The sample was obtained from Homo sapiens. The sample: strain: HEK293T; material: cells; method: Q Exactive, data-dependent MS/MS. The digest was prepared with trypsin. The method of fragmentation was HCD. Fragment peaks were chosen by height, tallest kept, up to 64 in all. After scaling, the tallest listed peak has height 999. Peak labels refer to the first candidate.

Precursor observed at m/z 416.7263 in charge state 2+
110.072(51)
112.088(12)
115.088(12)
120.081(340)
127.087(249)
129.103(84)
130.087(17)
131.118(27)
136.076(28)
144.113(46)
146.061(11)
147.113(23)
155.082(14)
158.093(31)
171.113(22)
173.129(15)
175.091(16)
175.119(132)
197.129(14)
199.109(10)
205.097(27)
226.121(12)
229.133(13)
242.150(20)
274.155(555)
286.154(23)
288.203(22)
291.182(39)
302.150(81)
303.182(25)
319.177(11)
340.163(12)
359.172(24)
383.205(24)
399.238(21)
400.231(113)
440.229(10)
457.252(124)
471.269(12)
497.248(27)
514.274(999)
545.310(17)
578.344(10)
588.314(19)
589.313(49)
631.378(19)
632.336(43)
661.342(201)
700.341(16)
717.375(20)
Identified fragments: [(175.12, "y(1)"), (303.18, "y(3)"), (400.23, "y(4)"), (457.25, "y(5)"), (229.13, "y(5)^2+"), (514.27, "y(6)"), (661.34, "y(7)"), (319.18, "b(2)"), (158.09, "y(1)-NH3"), (286.15, "y(3)-NH3"), (383.21, "y(4)-NH3"), (440.23, "y(5)-NH3"), (497.25, "y(6)-NH3"), (302.15, "b(2)-NH3"), (359.17, "b(3)-NH3"), (144.11, "a(1)"), (291.18, "a(2)"), (127.09, "internal GP-CO"), (155.08, "internal GP"), (205.10, "internal FG"), (226.12, "internal PGA"), (112.09, "immonium R-NH3"), (120.08, "immonium F")]
Rank 1: [Carbamyl]-KFGGPGAR (almost certain)
Modified residues: carbamylation on the N-terminus; Formula: C36H57N13O10; Calculated monoisotopic mass: 831.4351 Da; Precursor mass error: +3.5 ppm; Matched intensity: 69%; Backbone bonds with an ion: 6 of 7; Protein's organism: Homo sapiens; Measured neutral mass: 831.438 Da